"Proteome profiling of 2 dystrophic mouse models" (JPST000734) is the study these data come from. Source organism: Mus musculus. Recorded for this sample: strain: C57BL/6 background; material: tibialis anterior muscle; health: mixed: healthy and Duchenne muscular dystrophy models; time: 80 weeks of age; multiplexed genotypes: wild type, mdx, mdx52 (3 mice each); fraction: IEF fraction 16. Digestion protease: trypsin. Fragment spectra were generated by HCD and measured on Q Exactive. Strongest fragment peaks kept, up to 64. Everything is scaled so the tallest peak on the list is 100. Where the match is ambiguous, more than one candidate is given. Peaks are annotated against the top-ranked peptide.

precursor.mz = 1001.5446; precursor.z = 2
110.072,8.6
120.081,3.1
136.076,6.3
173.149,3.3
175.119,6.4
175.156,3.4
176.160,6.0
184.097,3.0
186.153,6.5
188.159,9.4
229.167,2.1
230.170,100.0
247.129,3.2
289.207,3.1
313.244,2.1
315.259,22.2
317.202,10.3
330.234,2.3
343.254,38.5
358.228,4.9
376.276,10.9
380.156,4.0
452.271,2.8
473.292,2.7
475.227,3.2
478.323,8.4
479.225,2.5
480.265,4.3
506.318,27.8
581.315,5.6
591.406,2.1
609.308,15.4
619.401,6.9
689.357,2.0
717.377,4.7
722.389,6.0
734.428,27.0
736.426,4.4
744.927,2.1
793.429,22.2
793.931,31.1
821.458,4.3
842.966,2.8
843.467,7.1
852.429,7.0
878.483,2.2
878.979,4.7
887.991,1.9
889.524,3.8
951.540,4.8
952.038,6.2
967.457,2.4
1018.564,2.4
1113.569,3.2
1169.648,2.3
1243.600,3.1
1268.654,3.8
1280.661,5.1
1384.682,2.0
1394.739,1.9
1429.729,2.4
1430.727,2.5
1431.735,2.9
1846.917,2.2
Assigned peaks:
136.076	Imm-Y
230.170	intact tag
315.259	a1
343.254	b1
376.276	y1
478.323	a2
506.318	b2
591.406	a3
619.401	b3
734.428	b4
821.458	b5
889.524	y5
1018.564	y6
1113.569	b7
1268.654	y8
What it could be:
#1 [+229.1629]-LYIDSYEK[+100.0160]DVAK[+229.1629], probability 90%
Formula: C86[13C]8H146N16[15N]2O29 | Calculated mass: 2001.0712 Da | Intensity explained: 51% | Bonds covered: 8 of 11 | Species: Mus musculus | Precursor neutral mass: 2001.075 Da | Residues whose order the peaks leave open: K8-A11